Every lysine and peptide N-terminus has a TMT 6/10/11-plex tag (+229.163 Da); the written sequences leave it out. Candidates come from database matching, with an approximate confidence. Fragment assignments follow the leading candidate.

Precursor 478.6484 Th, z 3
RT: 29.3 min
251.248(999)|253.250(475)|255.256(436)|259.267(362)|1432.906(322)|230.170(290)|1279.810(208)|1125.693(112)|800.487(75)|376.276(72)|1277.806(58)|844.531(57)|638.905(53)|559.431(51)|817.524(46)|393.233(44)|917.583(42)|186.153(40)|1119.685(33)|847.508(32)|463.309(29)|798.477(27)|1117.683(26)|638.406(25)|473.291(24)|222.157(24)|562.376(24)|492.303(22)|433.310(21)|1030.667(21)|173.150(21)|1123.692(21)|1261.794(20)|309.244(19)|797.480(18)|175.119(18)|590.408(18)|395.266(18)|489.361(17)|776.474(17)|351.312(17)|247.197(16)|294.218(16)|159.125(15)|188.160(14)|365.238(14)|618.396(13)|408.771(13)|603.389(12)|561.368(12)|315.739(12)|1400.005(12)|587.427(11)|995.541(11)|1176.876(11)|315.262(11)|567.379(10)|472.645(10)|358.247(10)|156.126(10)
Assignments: 376.276 -> y1 +K, 489.361 -> y2 +I, 590.408 -> y3 +T, 776.474 -> y5 +GE, 847.508 -> y6 +A, 587.427 -> b1 +K, 294.218 -> b1²⁺, 358.247 -> b3²⁺ +AG, 844.531 -> b4 +E, 473.291 -> b5²⁺ +T, 559.431 -> a1, 472.645 -> precursor-H2O³⁺, 230.170 -> tag ion
Putative peptide: KAGETIK (0.90)
Mods: only the fixed ones; Precursor error: +0.8 ppm; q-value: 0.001; Measured neutral mass: 1432.923 Da

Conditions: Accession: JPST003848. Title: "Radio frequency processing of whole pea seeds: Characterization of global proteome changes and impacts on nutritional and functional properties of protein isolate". The sample originates from Lathyrus oleraceus subsp. oleraceus. Experimental condition: material: seed protein isolate. Proteolytic enzyme: trypsin. Measured on Q Exactive.